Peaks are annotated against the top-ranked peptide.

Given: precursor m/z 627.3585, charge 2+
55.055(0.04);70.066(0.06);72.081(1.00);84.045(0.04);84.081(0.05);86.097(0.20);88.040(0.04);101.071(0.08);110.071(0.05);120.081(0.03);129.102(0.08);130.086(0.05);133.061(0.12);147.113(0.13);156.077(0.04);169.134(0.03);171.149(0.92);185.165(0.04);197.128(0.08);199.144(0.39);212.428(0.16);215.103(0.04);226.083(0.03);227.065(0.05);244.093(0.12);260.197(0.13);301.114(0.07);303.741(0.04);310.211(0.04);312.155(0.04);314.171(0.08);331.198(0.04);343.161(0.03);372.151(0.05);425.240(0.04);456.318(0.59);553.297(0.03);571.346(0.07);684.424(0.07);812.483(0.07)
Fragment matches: y1 147.113; y2 260.197; y4 456.318; y5 571.346; y6 684.424; y8 812.483; b2 199.144; b3 314.171; y1-H2O 129.102; y1-NH3 130.086; a2 171.149; int. PV-CO 169.134; int. PV 197.128; int. VD 215.103; int. DQ 244.093; int. DQG 301.114; int. PVI 310.211; int. DPV 312.155; int. VDQ 343.161; int. DQGA 372.151; int. LDPV 425.240; imm. P 70.066; imm. V 72.081; imm. Q-NH3 84.045; imm. K-NH3 84.081; imm. L/I 86.097; imm. D 88.040; imm. Q 101.071
Peptide: VVDQGALDPVIK (99%)
Modified residues: none
Formula: C56H96N14O18
Share of listed intensity explained: 88%
Bond coverage: 8 of 11
Species: Fructobacillus tropaeoli
Measured neutral mass: 1252.702 Da
Residues whose order the peaks leave open: G5-A6, P9-V10

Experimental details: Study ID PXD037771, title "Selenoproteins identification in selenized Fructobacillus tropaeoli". The sample originates from Fructobacillus tropaeoli. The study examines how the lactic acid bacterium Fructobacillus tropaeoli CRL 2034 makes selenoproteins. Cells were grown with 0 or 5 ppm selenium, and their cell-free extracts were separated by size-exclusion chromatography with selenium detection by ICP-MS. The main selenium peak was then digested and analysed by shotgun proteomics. Proteins were proteolysed with trypsin. Instrument = Q Exactive HF; fragmentation = HCD.